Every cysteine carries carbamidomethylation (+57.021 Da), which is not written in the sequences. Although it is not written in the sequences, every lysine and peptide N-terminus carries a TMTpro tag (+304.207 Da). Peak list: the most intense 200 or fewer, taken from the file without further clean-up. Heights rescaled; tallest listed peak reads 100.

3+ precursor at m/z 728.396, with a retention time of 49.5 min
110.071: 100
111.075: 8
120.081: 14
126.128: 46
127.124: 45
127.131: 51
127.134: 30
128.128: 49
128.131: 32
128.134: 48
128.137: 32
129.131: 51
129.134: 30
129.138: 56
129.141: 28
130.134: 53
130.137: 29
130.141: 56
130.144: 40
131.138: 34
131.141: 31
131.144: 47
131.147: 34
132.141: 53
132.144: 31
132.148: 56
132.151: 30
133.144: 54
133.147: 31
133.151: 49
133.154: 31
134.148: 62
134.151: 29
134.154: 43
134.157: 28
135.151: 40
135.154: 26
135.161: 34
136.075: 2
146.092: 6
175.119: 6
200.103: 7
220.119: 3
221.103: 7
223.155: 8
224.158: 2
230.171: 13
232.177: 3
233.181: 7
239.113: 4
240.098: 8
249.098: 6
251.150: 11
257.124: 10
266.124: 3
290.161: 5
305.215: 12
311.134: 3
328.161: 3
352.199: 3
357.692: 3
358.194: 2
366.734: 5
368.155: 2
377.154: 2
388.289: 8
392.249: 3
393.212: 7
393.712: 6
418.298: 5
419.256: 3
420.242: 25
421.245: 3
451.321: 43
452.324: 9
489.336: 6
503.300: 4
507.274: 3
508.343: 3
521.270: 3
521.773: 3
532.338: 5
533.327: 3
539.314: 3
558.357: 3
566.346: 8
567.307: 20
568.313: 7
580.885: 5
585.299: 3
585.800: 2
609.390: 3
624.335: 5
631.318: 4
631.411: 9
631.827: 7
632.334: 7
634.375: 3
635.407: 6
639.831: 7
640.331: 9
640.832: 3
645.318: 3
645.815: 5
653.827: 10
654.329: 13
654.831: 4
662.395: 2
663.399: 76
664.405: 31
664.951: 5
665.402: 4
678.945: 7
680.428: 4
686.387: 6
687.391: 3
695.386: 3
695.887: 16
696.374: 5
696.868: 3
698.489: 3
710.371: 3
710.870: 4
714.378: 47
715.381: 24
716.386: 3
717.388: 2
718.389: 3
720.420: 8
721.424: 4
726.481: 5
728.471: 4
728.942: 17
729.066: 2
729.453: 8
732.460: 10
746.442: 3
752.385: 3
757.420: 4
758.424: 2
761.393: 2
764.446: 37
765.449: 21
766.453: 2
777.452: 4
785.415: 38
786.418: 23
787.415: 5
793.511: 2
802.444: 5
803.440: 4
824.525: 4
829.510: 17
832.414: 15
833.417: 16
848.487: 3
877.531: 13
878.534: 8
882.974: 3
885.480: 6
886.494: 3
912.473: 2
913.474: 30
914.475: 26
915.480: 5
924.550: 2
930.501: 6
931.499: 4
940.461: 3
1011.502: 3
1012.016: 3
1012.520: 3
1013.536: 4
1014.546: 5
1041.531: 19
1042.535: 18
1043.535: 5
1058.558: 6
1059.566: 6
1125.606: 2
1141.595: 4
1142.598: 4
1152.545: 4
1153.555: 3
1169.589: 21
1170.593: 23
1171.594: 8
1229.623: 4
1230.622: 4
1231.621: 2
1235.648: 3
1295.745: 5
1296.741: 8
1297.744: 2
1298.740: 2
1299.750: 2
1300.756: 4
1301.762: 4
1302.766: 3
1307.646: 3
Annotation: immonium H (110.071), y(3) (663.399), reporter ion (134.148), reporter ion (132.148), reporter ion (129.138), reporter ion (130.141), reporter ion (133.144), reporter ion (132.141), reporter ion (130.134), reporter ion (129.131), reporter ion (127.131), reporter ion (133.151), reporter ion (128.128), reporter ion (128.134), b(3) (714.378), reporter ion (131.144), reporter ion (126.128), reporter ion (127.124), reporter ion (134.154), y(1) (451.321), reporter ion (130.144), reporter ion (135.151), b(4) (785.415), y(4) (764.446), reporter ion (131.147), reporter ion (131.138), reporter ion (135.161), reporter ion (128.137), reporter ion (128.131), y(3) isotope (664.405), reporter ion (133.147), reporter ion (133.154), reporter ion (132.144), reporter ion (131.141), reporter ion (132.151), b(5) (913.474), reporter ion (127.134), reporter ion (129.134), reporter ion (130.137), reporter ion (134.151), reporter ion (134.157), reporter ion (129.141), reporter ion (135.154), b(5) isotope (914.475), b(1) (420.242), b(3) isotope (715.381), b(7) isotope (1170.593), b(4) isotope (786.418), y(4) isotope (765.449), b(7) (1169.589), b(2) (567.307), b(6) (1041.531), b(6) isotope (1042.535), immonium F (120.081), y(5) (877.531), b(8)++ isotope (654.329), cleaved tag (305.215), internal-HL (251.150), b(8)++ (653.827), internal-QQ (257.124), y(1) isotope (452.324), y(5) isotope (878.534), y(2) (566.346), b(7) 2nd isotope (1171.594), internal-HL-CO (223.155), immonium H isotope (111.075), internal-AQ (200.103), b(2) isotope (568.313), a(3) (686.387), a(5) (885.480), b(6) 2nd isotope (1043.535), b(4) 2nd isotope (787.415), b(8)-NH3++ isotope (645.815), a(6) isotope (1014.546), b(5) 2nd isotope (915.480), y(3) 2nd isotope (665.402), b(8)++ 2nd isotope (654.831), b(9)++ isotope (710.870), a(7) isotope (1142.598), a(6) (1013.536), a(7) (1141.595), a(4) (757.420), b(3) 2nd isotope (716.386), y(4)-H2O (746.442), b(8)-NH3++ (645.318), a(3) isotope (687.391), internal-HLT (352.199), a(1) (392.249), b(1) isotope (421.245), b(10)-NH3++ (752.385), a(2) (539.314), internal-QH (266.124), b(9)++ (710.371), internal-AQQ (328.161), y(4) 2nd isotope (766.453), internal-HL-CO isotope (224.158), b(3) 3rd isotope (717.388), a(4) isotope (758.424)
What it could be: {"DFFAQQQHLTPDK": 0.99}
PTMs: only the fixed ones
Molecular formula: C87[13C]14H153N21[15N]4O28
Explained intensity: 82%
Cleavages seen: 12 of 12
Measured neutral mass: 2182.166 Da

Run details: Taxon: Homo sapiens. Experimental condition: material: cells. Protein cleavage by trypsin. Peptide fragmentation: HCD.